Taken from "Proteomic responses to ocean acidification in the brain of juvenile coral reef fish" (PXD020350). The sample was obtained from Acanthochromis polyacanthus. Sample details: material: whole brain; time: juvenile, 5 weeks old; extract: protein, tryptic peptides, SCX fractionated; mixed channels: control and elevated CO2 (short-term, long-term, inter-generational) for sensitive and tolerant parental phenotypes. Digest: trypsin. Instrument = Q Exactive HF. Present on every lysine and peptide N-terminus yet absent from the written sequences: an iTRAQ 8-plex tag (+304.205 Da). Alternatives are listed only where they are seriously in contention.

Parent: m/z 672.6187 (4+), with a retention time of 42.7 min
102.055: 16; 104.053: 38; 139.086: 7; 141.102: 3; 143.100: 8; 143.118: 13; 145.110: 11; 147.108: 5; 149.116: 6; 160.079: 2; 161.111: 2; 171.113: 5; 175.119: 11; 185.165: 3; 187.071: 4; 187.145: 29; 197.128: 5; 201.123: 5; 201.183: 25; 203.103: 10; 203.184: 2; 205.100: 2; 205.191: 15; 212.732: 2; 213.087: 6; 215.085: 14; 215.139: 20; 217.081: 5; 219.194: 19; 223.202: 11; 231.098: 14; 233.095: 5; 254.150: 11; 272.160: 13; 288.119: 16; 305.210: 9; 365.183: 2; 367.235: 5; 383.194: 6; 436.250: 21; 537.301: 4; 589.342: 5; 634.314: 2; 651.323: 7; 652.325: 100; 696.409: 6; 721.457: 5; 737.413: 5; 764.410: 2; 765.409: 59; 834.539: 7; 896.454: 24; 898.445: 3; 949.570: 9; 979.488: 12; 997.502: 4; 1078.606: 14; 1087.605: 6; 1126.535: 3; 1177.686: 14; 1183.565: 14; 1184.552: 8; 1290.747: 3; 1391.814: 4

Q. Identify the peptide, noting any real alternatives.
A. MTDIMTEGITIVEDINKR
How sure: very strong
Next best: nothing close

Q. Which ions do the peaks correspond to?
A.
175.119 → y(1) +R
721.457 → y(3) +NK
834.539 → y(4) +I
949.570 → y(5) +D
1078.606 → y(6) +E
1177.686 → y(7) +V
589.342 → y(7)++
1290.747 → y(8) +I
1391.814 → y(9) +T
696.409 → y(9)++
436.250 → b(1) +M
537.301 → b(2) +T
652.325 → b(3) +D
765.409 → b(4) +I
896.454 → b(5) +M
997.502 → b(6) +T
1126.535 → b(7) +E
1183.565 → b(8) +G
634.314 → b(3)-H2O
979.488 → b(6)-H2O
737.413 → a(4)
143.118 → int(GI-CO)
171.113 → int(GI)
187.071 → int(EG)
187.145 → int(IT-CO)
197.128 → int(IT-H2O)
203.103 → int(TE-CO)
205.100 → int(MT-CO)
213.087 → int(TE-H2O)
215.085 → int(MT-H2O)
215.139 → int(IT)
217.081 → int(TD)
231.098 → int(TE)
233.095 → int(MT)
254.150 → int(GIT-H2O)
272.160 → int(GIT)
288.119 → int(TEG)
102.055 → E immonium
104.053 → M immonium
305.210 → cleaved tag

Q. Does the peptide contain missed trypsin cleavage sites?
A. The count is 1, after K17.

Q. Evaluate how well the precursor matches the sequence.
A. The m/z should be 672.6197 in theory, so the error is -1.4 ppm.